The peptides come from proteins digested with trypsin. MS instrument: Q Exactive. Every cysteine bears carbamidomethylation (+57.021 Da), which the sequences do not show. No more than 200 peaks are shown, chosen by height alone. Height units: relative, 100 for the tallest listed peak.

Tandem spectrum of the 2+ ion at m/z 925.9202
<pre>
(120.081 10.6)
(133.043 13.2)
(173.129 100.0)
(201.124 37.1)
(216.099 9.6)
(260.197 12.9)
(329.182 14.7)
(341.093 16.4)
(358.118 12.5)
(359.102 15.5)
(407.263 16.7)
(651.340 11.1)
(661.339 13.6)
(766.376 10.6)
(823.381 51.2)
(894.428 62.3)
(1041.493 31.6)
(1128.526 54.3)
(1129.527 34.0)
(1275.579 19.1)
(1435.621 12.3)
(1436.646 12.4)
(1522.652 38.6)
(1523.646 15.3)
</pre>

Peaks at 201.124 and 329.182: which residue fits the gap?
The difference is 128.058, which corresponds to glutamine (Q), residue mass 128.059.

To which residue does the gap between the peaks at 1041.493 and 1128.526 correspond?
A residue mass of 87.032, that of serine (S), matches the observed gap of 87.033.

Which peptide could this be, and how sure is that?
TVQSCFSFAGDEDFLK
Match probability: 0.99

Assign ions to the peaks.
120.081 imm(F); 133.043 imm(C(cam)); 173.129 a2; 201.124 b2; 216.099 QS internal; 260.197 y2; 329.182 b3; 407.263 y3; 651.340 y5; 766.376 y6; 823.381 y7; 894.428 y8; 1041.493 y9; 1128.526 y10; 1129.527 y10 isotope; 1275.579 y11; 1435.621 y12; 1522.652 y13; 1523.646 y13 isotope

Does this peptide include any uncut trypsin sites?
The peptide contains none.

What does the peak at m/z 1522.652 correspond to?
The peak at m/z 1522.652 comes from y13, that is, the last 13 residues (SCFSFAGDEDFLK), charge 1+.

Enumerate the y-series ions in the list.
y2, y3, y5, y6, y7, y8, y9, y10, y11, y12 and y13.